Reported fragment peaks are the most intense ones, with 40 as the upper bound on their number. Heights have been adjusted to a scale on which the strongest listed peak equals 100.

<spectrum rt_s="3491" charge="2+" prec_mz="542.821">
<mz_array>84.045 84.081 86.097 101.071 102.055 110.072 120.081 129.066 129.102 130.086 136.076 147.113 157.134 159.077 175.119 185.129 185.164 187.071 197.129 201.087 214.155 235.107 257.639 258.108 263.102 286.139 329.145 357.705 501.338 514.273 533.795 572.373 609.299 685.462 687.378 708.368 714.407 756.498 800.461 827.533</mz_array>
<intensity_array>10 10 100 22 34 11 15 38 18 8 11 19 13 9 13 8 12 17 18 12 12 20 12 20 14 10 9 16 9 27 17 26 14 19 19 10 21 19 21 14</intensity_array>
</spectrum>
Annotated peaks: imm(L/I) at 86.10, b2 at 129.07, imm(E) at 102.06, y6 at 572.37, a2 at 101.07, b3 at 258.11, y7 at 685.46, y8 at 756.50, y1 at 147.11, y1-H2O at 129.10, y9 at 827.53, internal AL-CO at 157.13, internal AE at 201.09, imm(E-H2O) at 84.05, b9-H2O at 708.37, imm(K-NH3) at 84.08, y5 at 501.34, b4 at 329.15, y1-NH3 at 130.09, internal AL at 185.13
Top hit: GAEAALAAAIVK, probability 99%
Formula: C48H85N13O15 | Backbone bonds with an ion: 7 of 11 | Protein match: Small ribosomal subunit protein bS1 (Pden_4458, A1BAH8) | Neutral mass: 1083.627 Da | Order not fixed by the main ion series: G1-A2, A8-V11

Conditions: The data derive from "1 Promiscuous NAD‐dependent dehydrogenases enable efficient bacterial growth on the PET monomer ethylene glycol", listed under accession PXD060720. Sample species: Paracoccus denitrificans SD1. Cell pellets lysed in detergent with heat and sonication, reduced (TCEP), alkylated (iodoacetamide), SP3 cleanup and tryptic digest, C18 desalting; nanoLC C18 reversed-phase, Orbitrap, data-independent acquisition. Sample details: material: cells. enzyme=trypsin. Instrument and fragmentation method: Orbitrap Exploris 480, HCD.